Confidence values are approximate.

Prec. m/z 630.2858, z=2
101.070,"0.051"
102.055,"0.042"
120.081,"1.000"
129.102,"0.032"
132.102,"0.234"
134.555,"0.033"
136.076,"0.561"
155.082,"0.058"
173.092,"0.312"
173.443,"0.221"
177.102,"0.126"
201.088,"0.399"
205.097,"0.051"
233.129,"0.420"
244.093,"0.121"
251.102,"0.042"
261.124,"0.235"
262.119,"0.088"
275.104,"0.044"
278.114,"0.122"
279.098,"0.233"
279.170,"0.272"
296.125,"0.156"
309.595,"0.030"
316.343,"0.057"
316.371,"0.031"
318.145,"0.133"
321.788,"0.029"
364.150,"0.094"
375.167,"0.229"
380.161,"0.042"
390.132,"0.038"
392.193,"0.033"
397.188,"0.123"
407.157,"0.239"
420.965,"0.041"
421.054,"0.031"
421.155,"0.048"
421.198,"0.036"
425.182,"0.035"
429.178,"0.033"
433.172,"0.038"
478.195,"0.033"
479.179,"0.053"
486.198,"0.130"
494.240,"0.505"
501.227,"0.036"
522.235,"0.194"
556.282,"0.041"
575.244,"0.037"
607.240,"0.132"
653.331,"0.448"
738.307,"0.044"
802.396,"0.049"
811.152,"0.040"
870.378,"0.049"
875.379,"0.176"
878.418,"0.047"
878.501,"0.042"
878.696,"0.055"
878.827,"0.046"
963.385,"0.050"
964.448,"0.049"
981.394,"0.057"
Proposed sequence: AEYDQPYGGFL
Probability: 0.99
Modifications: none; Elemental formula: C59H78N12O19; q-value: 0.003; Precursor neutral mass: 1258.557 Da; Order not shown by the fragments: A1-E2, Y7-G9
Labelled peaks: 101.070: immonium Q; 102.055: immonium E; 120.081: immonium F; 132.102: y(1)+; 136.076: immonium Y; 173.092: a(2)+; 177.102: int. GF-CO; 201.088: b(2)+; 205.097: int. GF; 233.129: int. PY-CO; 244.093: int. DQ; 251.102: int. YD-CO; 261.124: int. PY; 262.119: int. GGF; 278.114: int. YGG; 279.098: int. YD; 279.170: y(2)+; 318.145: int. PYG; 364.150: b(3)+; 375.167: int. PYGG; 407.157: int. YDQ; 425.182: int. YGGF; 479.179: b(4)+; 522.235: int. PYGGF; 556.282: y(5)+; 607.240: b(5)+; 653.331: y(6)+; 963.385: b(9)-H2O+; 981.394: b(9)+

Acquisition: Species sampled: Homo sapiens. No protease was used to prepare these peptides. Acquisition was done on Orbitrap Fusion.